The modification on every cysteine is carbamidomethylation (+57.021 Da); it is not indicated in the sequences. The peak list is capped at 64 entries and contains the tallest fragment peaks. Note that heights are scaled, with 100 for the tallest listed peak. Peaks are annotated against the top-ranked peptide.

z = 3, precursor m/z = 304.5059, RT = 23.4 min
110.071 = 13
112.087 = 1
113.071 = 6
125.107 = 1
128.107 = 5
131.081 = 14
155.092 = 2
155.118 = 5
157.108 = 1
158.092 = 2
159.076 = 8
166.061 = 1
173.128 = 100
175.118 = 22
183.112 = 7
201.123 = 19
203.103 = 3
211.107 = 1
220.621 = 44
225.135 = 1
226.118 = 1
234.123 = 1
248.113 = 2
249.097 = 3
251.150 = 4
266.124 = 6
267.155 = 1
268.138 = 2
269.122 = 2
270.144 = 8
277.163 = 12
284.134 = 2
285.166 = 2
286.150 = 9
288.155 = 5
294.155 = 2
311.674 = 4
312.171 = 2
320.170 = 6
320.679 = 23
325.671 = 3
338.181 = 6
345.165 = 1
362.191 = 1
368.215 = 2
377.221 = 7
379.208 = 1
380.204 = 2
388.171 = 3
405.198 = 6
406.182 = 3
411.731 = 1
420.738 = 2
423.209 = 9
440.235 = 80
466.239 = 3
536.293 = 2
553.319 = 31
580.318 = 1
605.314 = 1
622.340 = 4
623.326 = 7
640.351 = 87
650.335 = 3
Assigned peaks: 173.13: internal SL-CO, 640.35: y5, 440.24: y3, 220.62: y3(2+), 553.32: y4, 320.68: y5(2+), 175.12: y1, 201.12: internal SL, 131.08: a2, 110.07: H immonium, 277.16: y4(2+), 423.21: y3-NH3, 286.15: y2-NH3, 159.08: b2, 270.14: internal SLS-H2O, 623.33: y5-NH3, 377.22: y6(2+), 183.11: internal SL-H2O, 266.12: internal HQ, 320.17: internal SIH-H2O, 338.18: internal SIH, 288.16: internal SLS, 311.67: y5-H2O(2+), 251.15: internal IH, 622.34: y5-H2O, 466.24: internal SIHQ, 420.74: y7(2+), 285.17: y2-H2O, 536.29: y4-NH3, 158.09: y1-NH3, 368.22: y6-H2O(2+), 157.11: y1-H2O, 411.73: y7-H2O(2+), 112.09: R-NH3 immonium, 379.21: internal IHQ
Sequences that fit: {"ASLSIHQR": "99%"}
Molecular formula: C38H66N14O12; Calculated monoisotopic mass: 910.4985 Da; Matched intensity: 89%; Protein's organism: Homo sapiens; Measured neutral mass: 910.496 Da

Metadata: The sample was obtained from Homo sapiens. Proteins were proteolysed with trypsin. Fragmentation type: HCD.